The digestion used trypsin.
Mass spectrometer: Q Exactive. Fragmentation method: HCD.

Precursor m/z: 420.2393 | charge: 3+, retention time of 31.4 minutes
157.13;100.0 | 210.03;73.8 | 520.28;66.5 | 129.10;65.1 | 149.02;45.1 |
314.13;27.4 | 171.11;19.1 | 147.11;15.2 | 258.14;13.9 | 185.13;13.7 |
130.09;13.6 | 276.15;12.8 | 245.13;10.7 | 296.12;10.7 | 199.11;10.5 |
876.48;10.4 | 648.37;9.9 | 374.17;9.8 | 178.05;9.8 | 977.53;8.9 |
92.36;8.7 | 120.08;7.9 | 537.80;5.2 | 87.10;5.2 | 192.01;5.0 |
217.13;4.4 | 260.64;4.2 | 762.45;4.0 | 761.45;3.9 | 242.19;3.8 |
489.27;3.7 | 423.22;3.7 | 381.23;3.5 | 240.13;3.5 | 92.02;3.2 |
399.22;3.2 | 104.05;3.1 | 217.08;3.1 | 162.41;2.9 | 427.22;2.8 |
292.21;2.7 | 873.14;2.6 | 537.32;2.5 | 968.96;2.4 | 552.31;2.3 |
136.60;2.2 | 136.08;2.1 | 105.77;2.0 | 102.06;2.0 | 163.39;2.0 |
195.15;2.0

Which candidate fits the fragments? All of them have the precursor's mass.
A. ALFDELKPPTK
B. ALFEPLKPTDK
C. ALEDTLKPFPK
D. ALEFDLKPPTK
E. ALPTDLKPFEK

The answer is ALPTDLKPFEK, option E.

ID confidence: secure, 99%
Assigned peaks:
- y1, 147.11
- y2, 276.15
- y3, 423.22
- y4, 520.28
- y4²⁺, 260.64
- y5, 648.37
- y6, 761.45
- y6²⁺, 381.23
- y7, 876.48
- y8, 977.53
- y8²⁺, 489.27
- y9²⁺, 537.80
- b2, 185.13
- y1-H2O, 129.10
- y1-NH3, 130.09
- y2-H2O, 258.14
- a2, 157.13
- internal PT-CO, 171.11
- internal PT, 199.11
- internal TD, 217.08
- internal PF-CO, 217.13
- internal LK, 242.19
- internal PF, 245.13
- internal PTD-H2O, 296.12
- internal PTD, 314.13
- internal PFE, 374.17
- imm E, 102.06
- imm F, 120.08